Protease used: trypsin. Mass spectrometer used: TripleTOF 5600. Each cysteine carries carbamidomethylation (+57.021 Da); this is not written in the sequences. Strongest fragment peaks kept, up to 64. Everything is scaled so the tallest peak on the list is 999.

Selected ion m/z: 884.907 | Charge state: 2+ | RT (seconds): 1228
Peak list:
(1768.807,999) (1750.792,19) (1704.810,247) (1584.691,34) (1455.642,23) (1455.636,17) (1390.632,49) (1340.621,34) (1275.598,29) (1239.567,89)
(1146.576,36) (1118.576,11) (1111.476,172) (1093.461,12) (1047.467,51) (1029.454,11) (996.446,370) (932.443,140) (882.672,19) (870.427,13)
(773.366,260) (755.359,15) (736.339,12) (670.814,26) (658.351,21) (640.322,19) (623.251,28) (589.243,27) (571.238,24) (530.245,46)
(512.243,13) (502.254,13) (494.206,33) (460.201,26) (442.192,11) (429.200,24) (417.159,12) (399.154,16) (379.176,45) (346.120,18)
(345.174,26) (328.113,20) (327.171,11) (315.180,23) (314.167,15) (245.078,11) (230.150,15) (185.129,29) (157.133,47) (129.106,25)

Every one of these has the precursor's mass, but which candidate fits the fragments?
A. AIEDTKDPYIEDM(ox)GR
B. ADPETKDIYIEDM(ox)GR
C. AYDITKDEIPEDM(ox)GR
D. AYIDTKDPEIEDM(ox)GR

AIEDTKDPYIEDM(ox)GR (A). In terms of matched b and y ions, the counts are 21 for A, 8 for B, 6 for C and 7 for D.

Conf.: firm, 99%
Assignments: {"157.133": "a2", "185.129": "b2", "230.150": "internal-TK", "245.078": "internal-ED", "314.167": "b3", "315.180": "y3-CH4SO", "379.176": "y3", "429.200": "b4", "494.206": "y4", "502.254": "a5", "512.243": "b5-H2O", "530.245": "b5", "623.251": "y5", "640.322": "b6-H2O", "658.351": "b6", "670.814": "y11²⁺", "736.339": "y6", "755.359": "b7-H2O", "773.366": "b7", "870.427": "b8", "996.446": "y8", "1093.461": "y9-H2O", "1111.476": "y9", "1118.576": "a10", "1146.576": "b10", "1239.567": "y10", "1275.598": "b11", "1340.621": "y11", "1390.632": "b12", "1455.642": "y12", "1584.691": "y13", "1768.807": "prec"}